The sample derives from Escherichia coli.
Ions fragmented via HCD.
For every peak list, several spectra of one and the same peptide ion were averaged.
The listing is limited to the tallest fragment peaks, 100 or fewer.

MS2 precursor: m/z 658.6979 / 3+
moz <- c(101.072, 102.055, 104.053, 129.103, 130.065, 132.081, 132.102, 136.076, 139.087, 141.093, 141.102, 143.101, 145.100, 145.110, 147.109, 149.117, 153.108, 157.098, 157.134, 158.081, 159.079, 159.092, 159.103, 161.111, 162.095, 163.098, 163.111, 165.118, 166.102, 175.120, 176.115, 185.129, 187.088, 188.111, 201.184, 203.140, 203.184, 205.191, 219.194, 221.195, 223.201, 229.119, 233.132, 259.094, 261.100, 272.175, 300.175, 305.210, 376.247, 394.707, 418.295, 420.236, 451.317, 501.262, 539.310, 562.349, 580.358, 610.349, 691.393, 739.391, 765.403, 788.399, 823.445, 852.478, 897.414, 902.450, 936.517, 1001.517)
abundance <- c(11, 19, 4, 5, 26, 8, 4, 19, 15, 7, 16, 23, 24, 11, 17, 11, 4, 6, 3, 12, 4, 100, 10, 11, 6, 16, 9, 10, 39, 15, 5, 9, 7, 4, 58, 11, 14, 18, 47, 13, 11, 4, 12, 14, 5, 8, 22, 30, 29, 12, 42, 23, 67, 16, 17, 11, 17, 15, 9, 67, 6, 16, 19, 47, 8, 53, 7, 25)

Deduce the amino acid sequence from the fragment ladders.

Precursor (3+) at m/z 658.6979: neutral mass 1973.072 Da.

y series, C-terminal residue first, counted from water plus a proton (19.018):
y1 451.317: +432.299 = K(+304.21)
y2 580.358: +129.041 = E
y4 823.445: +243.087 = a gap that could be D + Q, or E + N, or G + W
Last y ion to MH+: 1150.63 = a gap that this step does not resolve

b series (read from the N-terminus; start 1.007, a proton):
b1 376.247: +375.240 = A with the terminal +304.21
b2 539.310: +163.063 = Y
b3 610.349: +71.039 = A
b4 739.391: +129.042 = E
b5 852.478: +113.087 = L/I

Joining the ladders at b 852.478 and y 823.445: 299.16 = a gap that could be L/I + W

Sequence with mass gaps: (+304.21)-AYAEL[299.16][243.087]EK(+304.21). L stands for leucine or isoleucine, which have the same mass.

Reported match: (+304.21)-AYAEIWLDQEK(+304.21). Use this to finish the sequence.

299.16: WL, 299.163 by calculation
243.087: DQ, 243.086 by calculation
The whole peptide comes to 1973.072 Da, against 1973.072 measured.

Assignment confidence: 99%
Interpreted peaks: y1 at 451.317 | y2 at 580.358 | y4 at 823.445 | b1 at 376.247 | b2 at 539.310 | b3 at 610.349 | b4 at 739.391 | b5 at 852.478 | y2-H2O at 562.349 | y3-NH3 at 691.393 | Q immonium at 101.072 | E immonium at 102.055 | Y immonium at 136.076 | W immonium at 159.092 | cleaved tag at 305.210